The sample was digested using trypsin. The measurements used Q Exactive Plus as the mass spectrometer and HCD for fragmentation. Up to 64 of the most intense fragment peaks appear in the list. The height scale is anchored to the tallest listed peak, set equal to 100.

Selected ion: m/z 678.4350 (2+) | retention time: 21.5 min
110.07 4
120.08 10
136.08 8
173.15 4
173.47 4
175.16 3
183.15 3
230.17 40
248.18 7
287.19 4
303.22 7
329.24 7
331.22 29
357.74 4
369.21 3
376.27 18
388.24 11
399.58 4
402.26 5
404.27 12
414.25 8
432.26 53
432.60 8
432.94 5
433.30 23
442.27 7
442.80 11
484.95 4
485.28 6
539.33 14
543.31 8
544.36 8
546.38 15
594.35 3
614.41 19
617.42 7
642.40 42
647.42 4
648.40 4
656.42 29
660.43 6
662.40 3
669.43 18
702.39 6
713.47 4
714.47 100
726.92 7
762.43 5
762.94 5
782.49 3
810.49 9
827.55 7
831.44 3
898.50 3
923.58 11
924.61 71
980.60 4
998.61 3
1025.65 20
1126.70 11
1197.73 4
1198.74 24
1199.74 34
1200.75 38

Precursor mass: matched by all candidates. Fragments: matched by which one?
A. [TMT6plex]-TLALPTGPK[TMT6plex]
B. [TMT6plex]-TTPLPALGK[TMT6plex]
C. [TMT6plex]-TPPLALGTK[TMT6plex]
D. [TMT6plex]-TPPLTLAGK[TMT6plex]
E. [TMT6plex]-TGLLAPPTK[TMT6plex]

Result: B, [TMT6plex]-TTPLPALGK[TMT6plex].

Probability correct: 99%
Peak annotations: 376.27 = y1; 433.30 = y2; 546.38 = y3; 617.42 = y4; 714.47 = y5; 357.74 = y5++; 827.55 = y6; 924.61 = y7; 1025.65 = y8; 331.22 = b1; 432.26 = b2; 642.40 = b4; 810.49 = b6; 923.58 = b7; 980.60 = b8; 414.25 = b2-H2O; 303.22 = a1; 404.27 = a2; 614.41 = a4; 782.49 = a6; 669.43 = p-H2O++; 230.17 = tag ion